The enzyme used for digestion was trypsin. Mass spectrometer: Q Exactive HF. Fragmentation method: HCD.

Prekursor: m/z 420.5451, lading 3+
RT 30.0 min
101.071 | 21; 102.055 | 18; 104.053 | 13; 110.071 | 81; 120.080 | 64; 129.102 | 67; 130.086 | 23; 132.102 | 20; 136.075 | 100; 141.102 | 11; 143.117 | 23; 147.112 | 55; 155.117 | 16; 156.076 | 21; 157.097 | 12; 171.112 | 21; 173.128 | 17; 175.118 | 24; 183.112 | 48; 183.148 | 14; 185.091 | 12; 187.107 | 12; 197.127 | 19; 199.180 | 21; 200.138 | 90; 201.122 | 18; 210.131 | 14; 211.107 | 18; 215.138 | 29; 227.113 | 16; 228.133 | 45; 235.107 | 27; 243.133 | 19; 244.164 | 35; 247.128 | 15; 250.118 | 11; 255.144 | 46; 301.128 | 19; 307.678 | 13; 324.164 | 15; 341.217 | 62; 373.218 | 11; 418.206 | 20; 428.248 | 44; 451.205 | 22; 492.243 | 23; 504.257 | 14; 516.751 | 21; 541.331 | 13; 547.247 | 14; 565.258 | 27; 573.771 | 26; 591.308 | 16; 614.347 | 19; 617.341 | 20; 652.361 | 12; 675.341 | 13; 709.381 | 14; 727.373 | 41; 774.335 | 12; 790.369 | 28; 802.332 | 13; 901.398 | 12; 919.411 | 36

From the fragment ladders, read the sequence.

The precursor has m/z 420.5451 and charge 3+, which gives a neutral mass of 1258.613 Da.

y ladder from the C-terminus, baseline water + proton = 19.018:
y2 255.144: +236.126 = a gap (could be H + V, in either order)
y3 418.206: +163.062 = Y
y4 547.247: +129.041 = E
y5 675.341: +128.094 = K
y6 790.369: +115.028 = D
y7 919.411: +129.042 = E
From: last y ion; to: whole peptide (MH+); difference: 340.21 = a stretch of undetermined residues

b fragments, read from the N-terminus, starting with one proton (1.007):
b2 228.133: +227.126 = a gap (could be A + R, or L/I + N, or Q + V, in either order)
b3 341.217: +113.084 = L/I

From these steps alone: <227.126>LEDKEY<236.126>. Any L could be I.

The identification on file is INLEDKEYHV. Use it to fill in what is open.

227.126 = IN (calculated 227.127)
236.126 = HV (calculated 236.127)
The whole peptide comes to 1258.619 Da, against 1258.613 measured.

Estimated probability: 0.99
Annotated peaks: 102.055 is Imm-E, 110.071 is Imm-H, 136.075 is Imm-Y, 200.138 is a2, 211.107 is b2-NH3, 228.133 is b2, 255.144 is y2, 341.217 is b3, 418.206 is y3, 451.205 is y7-H2O^2+, 516.751 is y8^2+, 547.247 is y4, 565.258 is y9-NH3^2+, 573.771 is y9^2+, 675.341 is y5, 790.369 is y6, 901.398 is y7-H2O, 919.411 is y7